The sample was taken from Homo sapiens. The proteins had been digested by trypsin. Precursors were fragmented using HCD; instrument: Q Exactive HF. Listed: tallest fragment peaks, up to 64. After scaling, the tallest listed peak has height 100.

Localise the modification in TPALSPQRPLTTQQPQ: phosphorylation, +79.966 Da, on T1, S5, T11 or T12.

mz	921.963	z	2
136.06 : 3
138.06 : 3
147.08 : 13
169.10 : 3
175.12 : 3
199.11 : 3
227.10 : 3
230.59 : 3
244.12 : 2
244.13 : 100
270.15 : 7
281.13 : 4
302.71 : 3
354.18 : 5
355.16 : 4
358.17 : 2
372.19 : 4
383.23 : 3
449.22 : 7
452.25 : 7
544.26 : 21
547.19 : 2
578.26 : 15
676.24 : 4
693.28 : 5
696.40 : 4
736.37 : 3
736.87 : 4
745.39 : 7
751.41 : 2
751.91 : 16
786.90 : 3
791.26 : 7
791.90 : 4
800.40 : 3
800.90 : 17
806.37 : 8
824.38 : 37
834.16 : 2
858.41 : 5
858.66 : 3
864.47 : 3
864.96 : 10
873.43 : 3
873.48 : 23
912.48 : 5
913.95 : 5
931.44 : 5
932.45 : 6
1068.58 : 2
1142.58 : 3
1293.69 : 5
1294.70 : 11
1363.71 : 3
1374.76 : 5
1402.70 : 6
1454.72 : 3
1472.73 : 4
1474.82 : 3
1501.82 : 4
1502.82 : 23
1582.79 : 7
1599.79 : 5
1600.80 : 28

A fit to b2 at 199.11, b3 at 270.15 and b4 at 383.23 is obtained with S5 and not with T1. Ion(s) y8 at 912.48, b8 at 931.44 and y11 at 1293.69: match for S5, no match for T11. What is seen for y8 at 912.48, b8 at 931.44 and y11 at 1293.69 fits S5 and does not fit T12. The residue carrying it is S5: TPALS[Phospho]PQRPLTTQQPQ.

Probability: 98%
Ions assigned:
m/z 147.08: y1
m/z 244.13: y2
m/z 372.19: y3
m/z 912.48: y8
m/z 1068.58: y9
m/z 1293.69: y11
m/z 199.11: b2
m/z 270.15: b3
m/z 383.23: b4
m/z 931.44: b8
m/z 736.37: b13^2
m/z 1599.79: b14
m/z 800.40: b14^2
m/z 227.10: y2-NH3
m/z 354.18: y3-H2O
m/z 355.16: y3-NH3
m/z 452.25: b5-H3PO4
m/z 1501.82: b14-H3PO4
m/z 751.41: b14-H3PO4^2
m/z 791.90: b14-NH3^2
m/z 358.17: internal TQQ
m/z 736.87: b13^2 M+1
m/z 932.45: b8 M+1